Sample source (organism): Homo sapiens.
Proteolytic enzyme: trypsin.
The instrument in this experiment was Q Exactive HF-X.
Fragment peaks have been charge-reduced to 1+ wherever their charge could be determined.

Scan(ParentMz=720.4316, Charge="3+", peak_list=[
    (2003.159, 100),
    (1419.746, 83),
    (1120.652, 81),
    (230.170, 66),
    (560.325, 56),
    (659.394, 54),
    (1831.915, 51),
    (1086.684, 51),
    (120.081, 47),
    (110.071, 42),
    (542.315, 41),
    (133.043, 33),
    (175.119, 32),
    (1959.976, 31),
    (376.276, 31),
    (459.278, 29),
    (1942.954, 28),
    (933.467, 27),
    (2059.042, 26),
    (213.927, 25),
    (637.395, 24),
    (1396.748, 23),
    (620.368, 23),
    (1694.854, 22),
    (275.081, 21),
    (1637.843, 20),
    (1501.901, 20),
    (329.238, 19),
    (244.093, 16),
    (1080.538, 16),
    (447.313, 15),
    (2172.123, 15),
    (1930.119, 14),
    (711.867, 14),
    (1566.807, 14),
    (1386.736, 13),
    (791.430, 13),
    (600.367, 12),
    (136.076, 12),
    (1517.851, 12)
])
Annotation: 175.119 (y1) | 1086.684 (y8) | 1517.851 (y12) | 1501.901 (b10) | 230.170 (tag ion)
Top candidate: [TMT6plex]-SILVTSQDK[TMT6plex]APSVISR, 0.90
Precursor error: +0.1 ppm; Backbone bonds with an ion: 4 of 15; Species: Homo sapiens; Order not fixed by the main ion series: S1-V4, T5-D8, K9-A10, P11-S15